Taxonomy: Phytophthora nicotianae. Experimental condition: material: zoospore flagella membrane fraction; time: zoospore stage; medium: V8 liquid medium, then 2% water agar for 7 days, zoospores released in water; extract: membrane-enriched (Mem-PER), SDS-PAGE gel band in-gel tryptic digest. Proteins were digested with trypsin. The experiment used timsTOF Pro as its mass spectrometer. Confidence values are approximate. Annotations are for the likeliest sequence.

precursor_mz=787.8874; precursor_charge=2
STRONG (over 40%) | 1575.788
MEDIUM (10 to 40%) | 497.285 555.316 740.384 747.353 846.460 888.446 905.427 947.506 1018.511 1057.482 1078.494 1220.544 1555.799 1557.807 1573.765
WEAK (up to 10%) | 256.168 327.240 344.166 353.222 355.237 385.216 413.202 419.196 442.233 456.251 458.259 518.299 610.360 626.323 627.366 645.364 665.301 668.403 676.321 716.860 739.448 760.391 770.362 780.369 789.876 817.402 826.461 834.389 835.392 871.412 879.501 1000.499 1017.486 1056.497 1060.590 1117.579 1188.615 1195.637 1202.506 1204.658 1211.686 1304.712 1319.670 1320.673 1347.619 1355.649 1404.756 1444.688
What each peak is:
| m/z | ion |
|---|---|
| 497.285 | y(5) |
| 626.323 | y(6) |
| 740.384 | y(7) |
| 871.412 | y(8) |
| 1057.482 | y(10) |
| 1220.544 | y(11) |
| 716.860 | y(13)^2 |
| 256.168 | b(3) |
| 355.237 | b(4) |
| 518.299 | b(5) |
| 835.392 | b(8) |
| 1078.494 | b(10) |
| 817.402 | b(8)-H2O |
| 327.240 | a(4) |
Proposed sequence: AALVYGQ[Deamidated]MNEPPGAR, probability 0.95
Elemental formula: C68H107N19O22S; Mass error: +2.8 ppm; Explained intensity: 29%; Bond coverage: 8 of 14; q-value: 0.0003